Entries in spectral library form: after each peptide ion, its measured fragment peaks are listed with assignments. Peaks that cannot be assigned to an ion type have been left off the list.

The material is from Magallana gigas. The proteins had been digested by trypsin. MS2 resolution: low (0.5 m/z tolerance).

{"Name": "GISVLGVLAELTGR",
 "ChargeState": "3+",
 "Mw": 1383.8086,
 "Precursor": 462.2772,
 "MZ": [143.16, 171.05, 232.12, 258.18, 288.22, 323.82, 333.25, 339.24, 357.25, 370.35, 380.33, 396.71, 405.80, 429.80, 446.29, 447.33, 449.35, 452.33, 470.26, 514.81, 517.86, 526.85, 564.33, 568.42, 575.28, 576.40, 577.41, 596.79, 598.92, 607.97, 626.36, 627.45, 646.32, 721.43, 739.49, 740.51, 759.43, 760.41, 810.46, 939.46, 940.39],
 "relInt": [11, 13, 43, 3, 6, 14, 52, 18, 7, 13, 40, 4, 28, 7, 44, 8, 24, 9, 26, 23, 10, 32, 7, 9, 31, 5, 59, 3, 56, 100, 28, 7, 24, 5, 14, 3, 8, 3, 6, 18, 5],
 "assignment": ["a2", "b2", "y2", "b3", "y5^2", "y6^2", "y3", "b4-H2O", "b4", "b8^2", "y7^2", "b9-H2O^2", "b9^2", "y8^2", "y4", "y4 13C", "y9-H2O^2", "b5-H2O", "b5 or b10^2", "y10^2", "b11-H2O^2", "b11^2", "y11^2", "b12-H2O^2", "y5", "y5 13C", "b12^2", "b13-H2O^2", "y12-H2O^2", "y12^2", "b7", "b7 13C", "y6", "b8-H2O", "b8", "b8 13C", "y7", "y7 13C", "b9", "b10", "b10 13C"]}
Conf.: 99%

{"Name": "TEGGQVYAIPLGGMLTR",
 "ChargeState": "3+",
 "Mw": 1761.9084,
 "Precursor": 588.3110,
 "MZ": [345.15, 403.84, 422.86, 460.37, 479.49, 502.27, 508.91, 565.41, 572.37, 577.30, 634.36, 678.84, 707.39, 735.39, 744.65, 747.46, 758.10, 766.94, 788.37, 795.09, 806.39, 807.55, 844.54, 845.49, 901.43, 902.51, 919.45, 920.42],
 "relInt": [5, 17, 100, 30, 6, 4, 13, 14, 7, 19, 20, 10, 11, 4, 14, 5, 25, 9, 6, 5, 39, 12, 74, 14, 8, 5, 44, 9],
 "assignment": ["b4", "b8^2", "y8^2", "b9^2", "y9^2", "y4-H2O", "b10^2", "b11^2", "b6", "y5", "y6", "b14-H2O^2", "a7", "b7", "b15^2", "y7", "y15-H2O^2", "y15^2", "b8-H2O", "b16^2", "b8", "b8 13C", "y8", "y8 13C", "b9-H2O", "b9-H2O 13C", "b9", "b9 13C"]}
Conf.: 99%

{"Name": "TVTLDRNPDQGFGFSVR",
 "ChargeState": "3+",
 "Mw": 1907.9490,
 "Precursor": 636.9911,
 "MZ": [508.29, 565.27, 566.28, 570.54, 690.51, 712.36, 748.00, 769.39, 770.34, 800.54, 804.59, 855.11],
 "relInt": [3, 13, 4, 20, 4, 4, 15, 10, 5, 6, 12, 100],
 "assignment": ["y4", "y5", "y5 13C", "y15^3 or b10^2", "y12^2", "y6", "y13^2", "y7", "y7 13C", "b7", "y14^2", "y15^2"]}
Conf.: 99%

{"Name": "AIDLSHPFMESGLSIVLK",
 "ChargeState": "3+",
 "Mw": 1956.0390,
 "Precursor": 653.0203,
 "MZ": [472.48, 559.46, 560.46, 571.44, 614.93, 643.61, 672.53, 729.56, 743.64, 773.19, 816.56, 817.53, 829.70, 878.23, 887.26, 906.22],
 "relInt": [2, 8, 2, 10, 12, 10, 5, 12, 3, 9, 8, 4, 6, 17, 100, 4],
 "assignment": ["y4", "y5", "y5 13C", "b10^2", "b11^2", "b12^2", "y6", "y7 or y13^2", "b14^2", "y14^2", "y8", "y8 13C", "y15^2", "y16-H2O^2", "y16^2", "b17^2"]}
Conf.: 99%

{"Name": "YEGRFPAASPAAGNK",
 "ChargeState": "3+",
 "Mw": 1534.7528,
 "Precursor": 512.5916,
 "MZ": [265.13, 279.31, 293.14, 322.83, 389.24, 446.82, 481.41, 490.31, 557.25, 558.25, 593.92, 613.49, 622.47, 644.30, 645.25, 715.44, 716.39, 821.40, 892.35, 979.39],
 "relInt": [16, 30, 13, 14, 5, 18, 16, 51, 43, 12, 4, 23, 100, 12, 4, 19, 4, 4, 6, 7],
 "assignment": ["a2", "y6^2", "b2", "y7^2", "y4", "b8^2", "b9-H2O^2", "b9^2", "y6", "y6 13C", "y12^2", "y13-H2O^2", "y13^2", "y7", "y7 13C", "y8", "y8 13C", "b7", "b8", "b9"]}
Conf.: 99%

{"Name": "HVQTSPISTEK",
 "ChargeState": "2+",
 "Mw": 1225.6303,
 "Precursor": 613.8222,
 "MZ": [209.15, 237.18, 347.26, 365.31, 377.26, 448.28, 464.28, 466.32, 535.31, 545.38, 553.33, 554.37, 577.48, 604.72, 674.39, 675.43, 761.45, 762.45, 763.42, 764.44, 850.54, 862.49, 863.46, 933.45, 972.50, 973.48, 974.51, 990.50, 991.47, 1080.48, 1081.57, 1089.53, 1090.57],
 "relInt": [20, 37, 18, 3, 3, 3, 9, 5, 5, 4, 9, 3, 4, 52, 15, 4, 14, 6, 9, 4, 4, 31, 13, 3, 10, 37, 16, 100, 37, 9, 5, 17, 10],
 "assignment": ["a2", "b2", "b3-H2O", "b3", "y3", "b4-H2O", "y4", "b4", "b5-H2O", "y10^2", "b5", "b5 13C", "y5", "p-H2O^2", "y6", "y6 13C", "y7", "y7 13C", "b7", "b7 13C", "b8", "y8", "y8 13C", "b9-H2O", "y9-H2O", "y9-NH3", "y9-NH3 13C", "y9", "y9 13C", "b10", "b10 13C", "y10", "y10 13C"]}
Conf.: 99%